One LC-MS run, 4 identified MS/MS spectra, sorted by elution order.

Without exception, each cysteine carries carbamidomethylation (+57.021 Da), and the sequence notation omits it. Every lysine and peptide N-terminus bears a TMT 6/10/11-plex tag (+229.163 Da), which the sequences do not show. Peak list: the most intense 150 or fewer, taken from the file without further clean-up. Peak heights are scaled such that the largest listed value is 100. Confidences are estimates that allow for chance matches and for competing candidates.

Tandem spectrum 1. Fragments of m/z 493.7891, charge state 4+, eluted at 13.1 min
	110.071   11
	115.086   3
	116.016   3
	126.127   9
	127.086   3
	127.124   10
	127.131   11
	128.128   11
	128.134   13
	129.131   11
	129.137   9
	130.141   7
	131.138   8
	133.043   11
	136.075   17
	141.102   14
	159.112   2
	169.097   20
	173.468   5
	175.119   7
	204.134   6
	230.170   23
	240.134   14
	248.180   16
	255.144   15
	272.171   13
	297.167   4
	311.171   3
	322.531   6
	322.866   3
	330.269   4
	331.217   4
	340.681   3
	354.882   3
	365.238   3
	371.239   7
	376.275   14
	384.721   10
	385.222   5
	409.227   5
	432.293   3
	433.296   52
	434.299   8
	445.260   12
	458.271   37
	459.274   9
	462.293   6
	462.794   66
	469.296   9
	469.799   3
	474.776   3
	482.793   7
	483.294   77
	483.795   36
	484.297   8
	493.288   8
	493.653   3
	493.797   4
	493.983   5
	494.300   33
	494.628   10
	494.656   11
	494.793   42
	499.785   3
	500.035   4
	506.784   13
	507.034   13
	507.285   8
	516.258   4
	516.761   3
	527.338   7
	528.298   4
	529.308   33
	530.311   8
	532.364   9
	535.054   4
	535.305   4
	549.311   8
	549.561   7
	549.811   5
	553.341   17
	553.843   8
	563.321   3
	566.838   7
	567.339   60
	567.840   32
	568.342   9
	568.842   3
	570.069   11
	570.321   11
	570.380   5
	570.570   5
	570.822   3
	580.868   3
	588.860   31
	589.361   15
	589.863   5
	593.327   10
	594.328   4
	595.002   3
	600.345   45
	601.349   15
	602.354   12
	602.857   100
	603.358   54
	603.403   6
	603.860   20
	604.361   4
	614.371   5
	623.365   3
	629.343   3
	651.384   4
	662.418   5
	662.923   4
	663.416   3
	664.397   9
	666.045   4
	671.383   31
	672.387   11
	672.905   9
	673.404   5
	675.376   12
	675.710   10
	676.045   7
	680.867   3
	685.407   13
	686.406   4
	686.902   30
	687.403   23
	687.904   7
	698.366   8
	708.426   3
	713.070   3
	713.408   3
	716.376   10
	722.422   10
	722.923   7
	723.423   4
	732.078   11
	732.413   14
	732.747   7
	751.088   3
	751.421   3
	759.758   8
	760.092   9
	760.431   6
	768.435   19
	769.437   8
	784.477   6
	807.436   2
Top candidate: SQYKPAAPAAASVPR - 0.99
Modifications: only the fixed ones; Elemental formula: C83[13C]8H148N22[15N]2O24; Calculated mass: 1971.1307 Da; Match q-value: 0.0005; Observed mass: 1971.127 Da; Order taken from the database: S1-Q2, Y3-K4, P5-A6
Annotation: 126.127 tag reporter | 127.124 tag reporter | 127.131 tag reporter | 128.128 tag reporter | 128.134 tag reporter | 129.131 tag reporter | 129.137 tag reporter | 130.141 tag reporter | 131.138 tag reporter | 136.075 immonium Y | 141.102 PA-28 internal | 169.097 PA internal | 175.119 y1 | 230.170 whole tag | 240.134 PAA internal | 255.144 y2-17 | 272.171 y2 | 311.171 AAPA internal | 371.239 y3 | 384.721 y8(2+) | 385.222 y8(2+) M+1 | 445.260 b2 | 458.271 y4 | 459.274 y4 M+1 | 474.776 b4-17(2+) | 483.294 b4(2+) | 483.795 b4(2+) M+1 | 484.297 b4(2+) M+2 | 529.308 y5 | 530.311 y5 M+1 | 567.339 b6(2+) | 567.840 b6(2+) M+1 | 568.342 b6(2+) M+2 | 568.842 b6(2+) M+3 | 600.345 y6 | 601.349 y6 M+1 | 602.354 y6 M+2 | 602.857 b7(2+) | 603.358 b7(2+) M+1 | 603.860 b7(2+) M+2 | 604.361 b7(2+) M+3 | 651.384 b8(2+) | 671.383 y7 | 672.387 y7 M+1 | 686.902 b9(2+) | 687.403 b9(2+) M+1 | 687.904 b9(2+) M+2 | 722.422 b10(2+) | 722.923 b10(2+) M+1 | 723.423 b10(2+) M+2 | 768.435 y8 | 769.437 y8 M+1

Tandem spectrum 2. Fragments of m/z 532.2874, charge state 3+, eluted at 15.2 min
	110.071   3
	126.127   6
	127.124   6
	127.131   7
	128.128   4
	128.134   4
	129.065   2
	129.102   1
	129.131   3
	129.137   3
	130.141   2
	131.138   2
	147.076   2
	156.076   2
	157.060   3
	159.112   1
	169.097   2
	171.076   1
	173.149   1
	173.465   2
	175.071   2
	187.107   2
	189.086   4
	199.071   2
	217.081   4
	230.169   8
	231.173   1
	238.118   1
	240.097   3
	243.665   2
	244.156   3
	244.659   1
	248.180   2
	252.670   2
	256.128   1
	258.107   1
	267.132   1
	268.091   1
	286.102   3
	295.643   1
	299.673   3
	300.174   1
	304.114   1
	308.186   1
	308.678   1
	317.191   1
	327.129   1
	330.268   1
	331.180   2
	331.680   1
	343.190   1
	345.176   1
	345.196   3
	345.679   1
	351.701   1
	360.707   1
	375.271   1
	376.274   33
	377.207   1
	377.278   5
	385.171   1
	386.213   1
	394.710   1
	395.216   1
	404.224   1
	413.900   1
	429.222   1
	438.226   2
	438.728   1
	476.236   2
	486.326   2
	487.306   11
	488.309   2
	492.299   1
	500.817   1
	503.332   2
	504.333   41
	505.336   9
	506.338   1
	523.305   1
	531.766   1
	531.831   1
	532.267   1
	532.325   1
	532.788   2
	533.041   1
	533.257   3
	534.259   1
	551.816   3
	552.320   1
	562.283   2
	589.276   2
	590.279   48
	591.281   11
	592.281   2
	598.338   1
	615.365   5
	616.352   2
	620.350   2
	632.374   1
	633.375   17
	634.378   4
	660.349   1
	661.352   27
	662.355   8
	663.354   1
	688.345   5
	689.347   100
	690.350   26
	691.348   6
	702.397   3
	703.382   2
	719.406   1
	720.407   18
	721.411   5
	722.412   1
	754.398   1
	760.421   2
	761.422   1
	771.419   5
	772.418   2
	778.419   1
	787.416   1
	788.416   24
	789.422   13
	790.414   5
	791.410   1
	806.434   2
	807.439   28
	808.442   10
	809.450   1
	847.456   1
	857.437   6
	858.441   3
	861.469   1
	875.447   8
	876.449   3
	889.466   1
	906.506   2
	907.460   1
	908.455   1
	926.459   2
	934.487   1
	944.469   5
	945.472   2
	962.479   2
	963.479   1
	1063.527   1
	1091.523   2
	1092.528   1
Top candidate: DMGGVVSSEQK - 0.99
Modifications: only the fixed ones; Elemental formula: C61[13C]8H117N15[15N]2O23S; Calculated mass: 1593.8438 Da; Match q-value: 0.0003; Observed mass: 1593.840 Da; Order taken from the database: none
Annotation: 126.127 tag reporter | 127.124 tag reporter | 127.131 tag reporter | 128.128 tag reporter | 128.134 tag reporter | 129.131 tag reporter | 129.137 tag reporter | 130.141 tag reporter | 131.138 tag reporter | 147.076 SS-28 internal | 157.060 SS-18 internal | 159.112 VS-28 internal | 169.097 VS-18 internal | 175.071 SS internal | 187.107 VS internal | 189.086 SE-28 internal | 199.071 SE-18 internal | 217.081 SE internal | 230.169 whole tag | 231.173 whole tag M+1 | 240.097 EQ-18 internal | 244.156 y2-17(2+) | 244.659 y2-17(2+) M+1 | 252.670 y2(2+) | 258.107 EQ internal | 286.102 SSE-18 internal | 304.114 SSE internal | 308.186 y3-18(2+) | 308.678 y3-17(2+) | 317.191 y3(2+) | 345.196 b1 | 351.701 y4-18(2+) | 360.707 y4(2+) | 376.274 y1 | 377.278 y1 M+1 | 404.224 y5(2+) | 476.236 b2 | 486.326 y2-18 | 487.306 y2-17 | 488.309 y2-17 M+1 | 504.333 y2 | 505.336 y2 M+1 | 506.338 y2 M+2 | 562.283 a4 | 590.279 b4 | 591.281 b4 M+1 | 592.281 b4 M+2 | 615.365 y3-18 | 616.352 y3-17 | 633.375 y3 | 634.378 y3 M+1 | 661.352 a5 | 662.355 a5 M+1 | 663.354 a5 M+2 | 689.347 b5 | 690.350 b5 M+1 | 691.348 b5 M+2 | 702.397 y4-18 | 703.382 y4-17 | 720.407 y4 | 721.411 y4 M+1 | 722.412 y4 M+2 | 760.421 a6 | 761.422 a6 M+1 | 788.416 b6 | 789.422 b6 M+1 | 790.414 y5-17 | 807.439 y5 | 808.442 y5 M+1 | 809.450 y5 M+2 | 847.456 a7 | 857.437 b7-18 | 858.441 b7-18 M+1 | 875.447 b7 | 876.449 b7 M+1 | 906.506 y6 | 934.487 a8 | 944.469 b8-18 | 945.472 b8-18 M+1 | 962.479 b8 | 963.479 b8 M+1 | 1063.527 a9 | 1091.523 b9 | 1092.528 b9 M+1

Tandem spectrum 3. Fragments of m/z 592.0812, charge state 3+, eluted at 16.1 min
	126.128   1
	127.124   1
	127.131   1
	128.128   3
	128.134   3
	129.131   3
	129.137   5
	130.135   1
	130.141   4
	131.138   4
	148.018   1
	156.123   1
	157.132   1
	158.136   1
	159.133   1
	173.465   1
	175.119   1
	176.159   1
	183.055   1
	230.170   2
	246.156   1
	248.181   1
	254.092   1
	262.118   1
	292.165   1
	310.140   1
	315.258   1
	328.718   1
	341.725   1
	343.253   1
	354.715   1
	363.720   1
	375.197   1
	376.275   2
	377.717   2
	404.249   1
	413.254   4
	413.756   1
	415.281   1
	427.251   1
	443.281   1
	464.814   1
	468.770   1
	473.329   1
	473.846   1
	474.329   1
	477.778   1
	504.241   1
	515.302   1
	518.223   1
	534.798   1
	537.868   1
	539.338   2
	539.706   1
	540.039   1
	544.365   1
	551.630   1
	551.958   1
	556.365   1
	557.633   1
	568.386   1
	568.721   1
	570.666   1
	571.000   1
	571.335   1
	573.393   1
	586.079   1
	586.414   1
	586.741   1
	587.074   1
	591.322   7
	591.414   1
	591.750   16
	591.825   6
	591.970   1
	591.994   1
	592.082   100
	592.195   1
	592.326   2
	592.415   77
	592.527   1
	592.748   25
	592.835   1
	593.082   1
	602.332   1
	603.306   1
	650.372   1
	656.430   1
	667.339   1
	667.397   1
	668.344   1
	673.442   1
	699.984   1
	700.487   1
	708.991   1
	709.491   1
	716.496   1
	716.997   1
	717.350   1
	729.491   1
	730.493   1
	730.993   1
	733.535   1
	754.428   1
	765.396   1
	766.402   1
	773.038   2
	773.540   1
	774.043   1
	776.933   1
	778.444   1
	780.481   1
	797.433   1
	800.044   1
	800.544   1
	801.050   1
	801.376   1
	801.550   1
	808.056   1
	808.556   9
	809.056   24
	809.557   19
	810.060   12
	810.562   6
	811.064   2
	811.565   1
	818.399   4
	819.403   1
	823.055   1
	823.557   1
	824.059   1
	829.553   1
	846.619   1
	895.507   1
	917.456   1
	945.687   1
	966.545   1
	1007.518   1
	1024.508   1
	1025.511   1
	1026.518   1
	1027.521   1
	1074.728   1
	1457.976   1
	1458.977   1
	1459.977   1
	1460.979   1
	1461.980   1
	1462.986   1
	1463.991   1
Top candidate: IKEVIKK - 0.90
Modifications: only the fixed ones; Elemental formula: C72[13C]16H156N14[15N]4O18; Calculated mass: 1773.2263 Da; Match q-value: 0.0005; Observed mass: 1773.222 Da; Order taken from the database: none
Annotation: 126.128 tag reporter | 127.124 tag reporter | 127.131 tag reporter | 128.128 tag reporter | 128.134 tag reporter | 129.131 tag reporter | 129.137 tag reporter | 130.135 tag reporter | 130.141 tag reporter | 131.138 tag reporter | 230.170 whole tag | 315.258 a1 | 343.253 b1 | 376.275 y1 | 415.281 b3(2+) | 464.814 b4(2+) | 537.868 y5(2+) | 586.079 prec-18(3+) | 586.414 prec-18(3+) M+1 | 592.082 prec(3+) | 592.415 prec(3+) M+1 | 592.748 prec(3+) M+2 | 593.082 prec(3+) M+3 | 699.984 b6(2+) | 700.487 b6(2+) M+1 | 716.496 y6(2+) | 716.997 y6(2+) M+1 | 733.535 y2 | 829.553 b3 | 846.619 y3 | 945.687 y4 | 1074.728 y5

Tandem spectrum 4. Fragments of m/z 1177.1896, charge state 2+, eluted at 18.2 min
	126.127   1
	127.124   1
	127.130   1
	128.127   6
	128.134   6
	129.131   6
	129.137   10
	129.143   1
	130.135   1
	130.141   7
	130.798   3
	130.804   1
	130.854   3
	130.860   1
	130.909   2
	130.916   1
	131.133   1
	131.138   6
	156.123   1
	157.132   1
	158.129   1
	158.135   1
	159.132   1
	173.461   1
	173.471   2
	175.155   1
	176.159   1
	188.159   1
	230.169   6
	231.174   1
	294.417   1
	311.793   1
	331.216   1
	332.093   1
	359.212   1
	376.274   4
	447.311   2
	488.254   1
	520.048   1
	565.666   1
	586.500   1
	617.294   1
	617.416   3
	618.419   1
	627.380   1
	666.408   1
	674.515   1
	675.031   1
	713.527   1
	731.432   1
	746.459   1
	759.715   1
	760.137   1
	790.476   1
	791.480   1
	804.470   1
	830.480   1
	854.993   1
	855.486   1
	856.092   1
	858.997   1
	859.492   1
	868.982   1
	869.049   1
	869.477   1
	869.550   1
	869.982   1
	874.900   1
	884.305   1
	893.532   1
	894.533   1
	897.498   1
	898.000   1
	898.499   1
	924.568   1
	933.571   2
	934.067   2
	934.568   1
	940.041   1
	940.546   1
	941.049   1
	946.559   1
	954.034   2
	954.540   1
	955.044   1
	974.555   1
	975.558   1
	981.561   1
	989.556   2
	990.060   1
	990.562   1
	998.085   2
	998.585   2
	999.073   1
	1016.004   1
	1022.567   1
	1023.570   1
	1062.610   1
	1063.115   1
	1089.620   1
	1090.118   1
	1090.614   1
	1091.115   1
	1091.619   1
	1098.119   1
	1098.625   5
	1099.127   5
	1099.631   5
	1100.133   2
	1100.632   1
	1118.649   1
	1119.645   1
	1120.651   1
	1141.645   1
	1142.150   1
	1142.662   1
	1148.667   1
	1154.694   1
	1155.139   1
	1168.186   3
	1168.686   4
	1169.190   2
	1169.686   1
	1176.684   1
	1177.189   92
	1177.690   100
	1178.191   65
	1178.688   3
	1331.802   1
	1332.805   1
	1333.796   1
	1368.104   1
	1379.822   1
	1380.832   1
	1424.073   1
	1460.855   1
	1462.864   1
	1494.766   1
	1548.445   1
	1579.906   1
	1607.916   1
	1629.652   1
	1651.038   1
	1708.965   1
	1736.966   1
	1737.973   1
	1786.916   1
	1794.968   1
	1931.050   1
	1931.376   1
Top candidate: EEEKKEFEGLAK - 0.99
Modifications: only the fixed ones; Elemental formula: C95[13C]16H181N19[15N]4O31; Calculated mass: 2352.3712 Da; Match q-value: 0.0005; Observed mass: 2352.365 Da; Order taken from the database: none
Annotation: 126.127 tag reporter | 127.124 tag reporter | 127.130 tag reporter | 128.127 tag reporter | 128.134 tag reporter | 129.131 tag reporter | 129.137 tag reporter | 129.143 tag reporter | 130.135 tag reporter | 130.141 tag reporter | 131.133 tag reporter | 131.138 tag reporter | 230.169 whole tag | 231.174 whole tag M+1 | 331.216 a1 | 359.212 b1 | 376.274 y1 | 447.311 y2 | 488.254 b2 | 617.294 b3 | 617.416 y4 | 618.419 y4 M+1 | 746.459 y5 | 804.470 b7(2+) | 868.982 b8(2+) | 869.049 y9(2+) | 869.477 b8(2+) M+1 | 869.550 y9(2+) M+1 | 869.982 b8(2+) M+2 | 893.532 y6 | 894.533 y6 M+1 | 897.498 b9(2+) | 898.000 b9(2+) M+1 | 898.499 b9(2+) M+2 | 924.568 y10-18(2+) | 933.571 y10(2+) | 934.067 y10(2+) M+1 | 934.568 y10(2+) M+2 | 946.559 a4 | 954.034 b10(2+) | 954.540 b10(2+) M+1 | 955.044 b10(2+) M+2 | 974.555 b4 | 975.558 b4 M+1 | 989.556 b11(2+) | 990.060 b11(2+) M+1 | 990.562 b11(2+) M+2 | 998.085 y11(2+) | 998.585 y11(2+) M+1 | 1022.567 y7 | 1023.570 y7 M+1 | 1168.186 prec-18(2+) | 1168.686 prec-18(2+) M+1 | 1169.190 prec-18(2+) M+2 | 1169.686 prec-18(2+) M+3 | 1177.189 prec(2+) | 1177.690 prec(2+) M+1 | 1178.191 prec(2+) M+2 | 1178.688 prec(2+) M+3 | 1331.802 b5 | 1332.805 b5 M+1 | 1379.822 y8 | 1380.832 y8 M+1 | 1460.855 b6 | 1607.916 b7 | 1708.965 a8 | 1736.966 b8 | 1737.973 b8 M+1

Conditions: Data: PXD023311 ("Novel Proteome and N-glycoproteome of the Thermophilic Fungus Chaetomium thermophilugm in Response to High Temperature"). organism=Thermochaetoides thermophila. Mycelium ground in liquid nitrogen, phenol extraction, trypsin digestion, TMT-10plex labelling, high-pH reversed-phase fractionation; HILIC glycopeptide enrichment with PNGase F deglycosylation; nanoLC-MS/MS data-dependent acquisition on Orbitrap. Conditions of this sample: strain: CGMCC 3.17990; material: mycelium; medium: CCM medium; time: 3 days growth; temperature: 30, 50 and 55 °C mixed in one TMT set; fraction: 11. The proteins had been digested by trypsin. Fragmentation was carried out by HCD, with Q Exactive Plus as the instrument.